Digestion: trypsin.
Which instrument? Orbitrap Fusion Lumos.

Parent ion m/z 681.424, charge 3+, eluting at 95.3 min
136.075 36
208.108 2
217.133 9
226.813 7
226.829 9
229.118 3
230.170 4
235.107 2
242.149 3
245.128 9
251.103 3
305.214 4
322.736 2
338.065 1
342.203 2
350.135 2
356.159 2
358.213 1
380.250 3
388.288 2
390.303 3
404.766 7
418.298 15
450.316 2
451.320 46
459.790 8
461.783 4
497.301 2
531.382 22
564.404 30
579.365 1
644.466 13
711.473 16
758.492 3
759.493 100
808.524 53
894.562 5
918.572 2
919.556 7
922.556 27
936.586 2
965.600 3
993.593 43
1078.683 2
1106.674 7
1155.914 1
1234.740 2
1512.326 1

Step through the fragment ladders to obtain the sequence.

The neutral mass is 2041.250 Da for the 3+ precursor at m/z 681.424.

We read the y series from the C-terminus, starting from water plus a proton (19.018):
y1 451.320: +432.302 = K(+304.21)
y2 564.404: +113.084 = L/I
y3 711.473: +147.069 = F
y4 808.524: +97.051 = P
y5 936.586: +128.062 = Q
The whole peptide (MH+) lies 1105.67 above the last y ion, matching a gap that this step does not resolve

b ions in order from the N-terminus, measured from a proton (1.007):
b1 418.298: +417.291 = L/I with the terminal +304.21
b2 531.382: +113.084 = L/I
b3 644.466: +113.084 = L/I
b4 759.493: +115.027 = D
b5 922.556: +163.063 = Y
b6 993.593: +71.037 = A
b7 1106.674: +113.081 = L/I
b8 1234.740: +128.066 = Q

The peptide comes out as (tmtpro)-LLLDYAIQPFLK(tmtpro), calculated mass 2041.247 Da. Telling L from I takes more than these masses.

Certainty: secure, 99%
Marked peaks:
759.493,b4
808.524,y4
451.320,y1
993.593,b6
136.075,imm Y
564.404,y2
922.556,b5
531.382,b2
711.473,y3
418.298,b1
644.466,b3
217.133,int. PF-CO
245.128,int. PF
404.766,y4++
1106.674,b7
919.556,y5-NH3
894.562,a5
305.214,cleaved tag
390.303,a1
242.149,int. IQ
965.600,a6
229.118,int. LD
1234.740,b8
936.586,y5
342.203,int. LLD
1078.683,a7
235.107,int. YA
350.135,int. DYA
358.213,int. PFL